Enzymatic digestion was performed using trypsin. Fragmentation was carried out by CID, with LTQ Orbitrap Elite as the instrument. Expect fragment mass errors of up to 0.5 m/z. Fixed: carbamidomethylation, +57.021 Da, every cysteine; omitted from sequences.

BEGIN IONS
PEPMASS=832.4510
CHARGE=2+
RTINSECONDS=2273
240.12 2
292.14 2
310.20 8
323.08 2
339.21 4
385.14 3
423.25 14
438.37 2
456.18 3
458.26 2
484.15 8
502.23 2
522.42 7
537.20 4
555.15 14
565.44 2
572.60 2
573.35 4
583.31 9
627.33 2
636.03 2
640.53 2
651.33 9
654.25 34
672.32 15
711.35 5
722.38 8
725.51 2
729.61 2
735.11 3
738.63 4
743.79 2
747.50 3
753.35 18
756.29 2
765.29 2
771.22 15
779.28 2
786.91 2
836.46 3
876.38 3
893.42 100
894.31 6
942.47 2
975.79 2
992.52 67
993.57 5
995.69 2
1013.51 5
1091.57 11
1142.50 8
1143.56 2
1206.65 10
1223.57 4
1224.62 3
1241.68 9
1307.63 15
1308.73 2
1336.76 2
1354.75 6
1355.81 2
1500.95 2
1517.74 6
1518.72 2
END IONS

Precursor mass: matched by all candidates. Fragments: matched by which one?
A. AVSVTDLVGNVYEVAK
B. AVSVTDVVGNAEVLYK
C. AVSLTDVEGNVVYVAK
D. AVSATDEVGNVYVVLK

Option B: AVSVTDVVGNAEVLYK.

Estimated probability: 99%
Peak labels: 240.12: b3-H2O, 292.14: y2-H2O, 310.20: y2, 339.21: b4-H2O, 423.25: y3, 438.37: y8-H2O++, 458.26: b5, 522.42: y4, 555.15: b6-H2O, 573.35: b6, 651.33: y5, 654.25: y12++ or b7-H2O, 672.32: b7, 722.38: y6, 747.50: y14++, 753.35: b8-H2O, 771.22: b8, 836.46: y7, 876.38: y8-NH3, 893.42: y8, 894.31: y8 iso1, 942.47: b10, 992.52: y9, 993.57: y9 iso1, 1013.51: b11, 1091.57: y10, 1142.50: b12, 1143.56: b12 iso1, 1206.65: y11, 1223.57: b13-H2O, 1241.68: b13, 1307.63: y12, 1308.73: y12 iso1, 1354.75: b14, 1355.81: b14 iso1, 1517.74: b15, 1518.72: b15 iso1